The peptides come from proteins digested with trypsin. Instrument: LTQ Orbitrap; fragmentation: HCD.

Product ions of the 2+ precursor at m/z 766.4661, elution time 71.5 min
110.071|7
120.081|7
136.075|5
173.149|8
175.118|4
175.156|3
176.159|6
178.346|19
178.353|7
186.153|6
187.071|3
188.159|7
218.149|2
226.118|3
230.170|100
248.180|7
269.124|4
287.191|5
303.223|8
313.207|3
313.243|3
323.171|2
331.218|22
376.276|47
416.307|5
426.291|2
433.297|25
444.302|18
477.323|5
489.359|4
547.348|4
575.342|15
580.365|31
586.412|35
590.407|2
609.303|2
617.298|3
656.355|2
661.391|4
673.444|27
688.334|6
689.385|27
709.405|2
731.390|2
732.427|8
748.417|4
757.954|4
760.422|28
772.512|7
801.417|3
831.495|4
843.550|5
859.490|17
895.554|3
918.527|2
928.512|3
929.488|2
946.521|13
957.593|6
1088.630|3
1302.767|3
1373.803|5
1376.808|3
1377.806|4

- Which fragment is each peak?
  376.276: y1 | 489.359: y2 | 586.412: y3 | 673.444: y4 | 772.512: y5 | 843.550: y6 | 957.593: y7 | 1088.630: y8 | 331.218: b1 | 444.302: b2 | 575.342: b3 | 689.385: b4 | 760.422: b5 | 859.490: b6 | 946.521: b7 | 426.291: b2-18 | 928.512: b7-18 | 929.488: b7-17 | 303.223: a1 | 416.307: a2 | 547.348: a3 | 661.391: a4 | 732.427: a5 | 831.495: a6 | 918.527: a7 | 757.954: prec-17^2 | 230.170: cleaved tag

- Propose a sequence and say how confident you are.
  (+229.16)-TLMNAVSPLK(+229.16) (0.99)

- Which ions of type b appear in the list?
  b1, b2, b3, b4, b5, b6 and b7.

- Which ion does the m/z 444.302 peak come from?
  The signal at m/z 444.302 corresponds to b2, namely the first 2 residues (TL), charge 1+.

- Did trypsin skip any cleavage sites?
  No.